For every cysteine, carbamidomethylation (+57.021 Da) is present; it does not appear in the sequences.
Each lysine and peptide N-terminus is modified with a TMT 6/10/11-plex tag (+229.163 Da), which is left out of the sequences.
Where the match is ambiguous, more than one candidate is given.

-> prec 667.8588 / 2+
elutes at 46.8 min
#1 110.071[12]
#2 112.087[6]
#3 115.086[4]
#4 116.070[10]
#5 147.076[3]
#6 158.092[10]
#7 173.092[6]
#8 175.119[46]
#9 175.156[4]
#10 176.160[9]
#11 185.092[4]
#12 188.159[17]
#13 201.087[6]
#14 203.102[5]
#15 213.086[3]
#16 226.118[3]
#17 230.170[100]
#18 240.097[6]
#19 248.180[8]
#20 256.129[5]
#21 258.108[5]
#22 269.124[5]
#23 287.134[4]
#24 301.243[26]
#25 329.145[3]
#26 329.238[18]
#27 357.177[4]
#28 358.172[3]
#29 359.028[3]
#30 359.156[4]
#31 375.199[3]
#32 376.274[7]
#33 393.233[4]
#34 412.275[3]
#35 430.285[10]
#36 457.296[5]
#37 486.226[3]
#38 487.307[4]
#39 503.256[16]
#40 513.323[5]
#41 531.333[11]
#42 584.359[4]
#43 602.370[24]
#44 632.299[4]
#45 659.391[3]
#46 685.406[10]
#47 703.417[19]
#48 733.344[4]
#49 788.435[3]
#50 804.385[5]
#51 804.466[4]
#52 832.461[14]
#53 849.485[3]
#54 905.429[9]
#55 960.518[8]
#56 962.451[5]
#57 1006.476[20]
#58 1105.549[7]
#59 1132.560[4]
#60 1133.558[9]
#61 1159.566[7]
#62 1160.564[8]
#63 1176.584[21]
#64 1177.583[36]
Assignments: 112.09 -> immonium R-NH3; 158.09 -> y1-NH3; 173.09 -> internal TA; 175.12 -> y1; 185.09 -> internal TT-H2O; 201.09 -> internal AE; 203.10 -> internal TT; 230.17 -> intact tag; 240.10 -> internal EQ-H2O; 258.11 -> internal EQ; 287.13 -> y2-NH3; 301.24 -> a1; 329.15 -> internal EQA; 329.24 -> b1; 358.17 -> y3-NH3; 359.16 -> internal TEQ; 375.20 -> y3; 412.28 -> b2-H2O; 430.29 -> b2; 486.23 -> y4-NH3; 503.26 -> y4; 513.32 -> b3-H2O; 531.33 -> b3; 584.36 -> b4-H2O; 602.37 -> b4; 632.30 -> y5; 685.41 -> b5-H2O; 703.42 -> b5; 733.34 -> y6; 804.39 -> y7; 804.47 -> a6; 832.46 -> b6; 905.43 -> y8; 960.52 -> b7; 1006.48 -> y9
Suggested sequence: VTTATEQAER
Posterior probability: 99%
Other candidates: nothing close
Monoisotopic mass: 1333.7040 Da
Matched intensity: 66%
Bonds covered: 8 of 9
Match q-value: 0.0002
Protein match: Protein numb homolog (NUMB, P49757)
Position in protein: 197-206
Protein's organism: Homo sapiens
Precursor neutral mass: 1333.703 Da
Residues the ladder does not order: A8-E9

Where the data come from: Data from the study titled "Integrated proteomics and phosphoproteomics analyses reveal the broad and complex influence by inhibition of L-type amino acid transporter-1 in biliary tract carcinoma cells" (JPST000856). Biological source: Homo sapiens. Sample conditions: strain: KKU-213; material: biliary tract cancer cells; extract: whole proteome. The peptides come from proteins digested with trypsin. The peptides were measured on Q Exactive.